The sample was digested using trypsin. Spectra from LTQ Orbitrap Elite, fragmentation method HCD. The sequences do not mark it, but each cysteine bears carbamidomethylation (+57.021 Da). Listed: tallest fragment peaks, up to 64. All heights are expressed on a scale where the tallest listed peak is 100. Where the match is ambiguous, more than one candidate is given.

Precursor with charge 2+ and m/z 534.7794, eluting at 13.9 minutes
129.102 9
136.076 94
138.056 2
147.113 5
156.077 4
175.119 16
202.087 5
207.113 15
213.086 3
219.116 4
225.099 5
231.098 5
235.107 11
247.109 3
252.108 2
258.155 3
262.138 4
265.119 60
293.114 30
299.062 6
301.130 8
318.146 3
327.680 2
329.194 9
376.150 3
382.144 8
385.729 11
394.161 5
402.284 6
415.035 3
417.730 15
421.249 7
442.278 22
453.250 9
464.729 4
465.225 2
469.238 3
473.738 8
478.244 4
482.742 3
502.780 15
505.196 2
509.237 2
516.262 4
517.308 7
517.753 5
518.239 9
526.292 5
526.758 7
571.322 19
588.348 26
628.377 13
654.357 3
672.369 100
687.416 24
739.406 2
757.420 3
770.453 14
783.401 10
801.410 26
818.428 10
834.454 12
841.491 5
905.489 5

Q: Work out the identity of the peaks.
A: y1+ +R = 175.119, y3+ +VK = 402.284, y4+ +D = 517.308, y5+ +A = 588.348, y6+ +V = 687.416, y7+ +M[Oxidation] = 834.454, y7++ = 417.730, y8+ +A = 905.489, y8++ = 453.250, b2+ +YA = 235.107, b3+ +M[Oxidation] = 382.144, y5-NH3+ = 571.322, y7-CH4SO+ = 770.453, y7-CH4SO++ = 385.729, y8-CH4SO+ = 841.491, y8-CH4SO++ = 421.249, b3-CH4SO+ = 318.146, a2+ = 207.113, p-CH4SO++ = 502.780, Y immonium = 136.076

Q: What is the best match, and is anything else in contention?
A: {"YAM[Oxidation]VADVKR": "secure, 99%"}

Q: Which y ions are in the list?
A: y1, y3, y4, y5, y6, y7 and y8.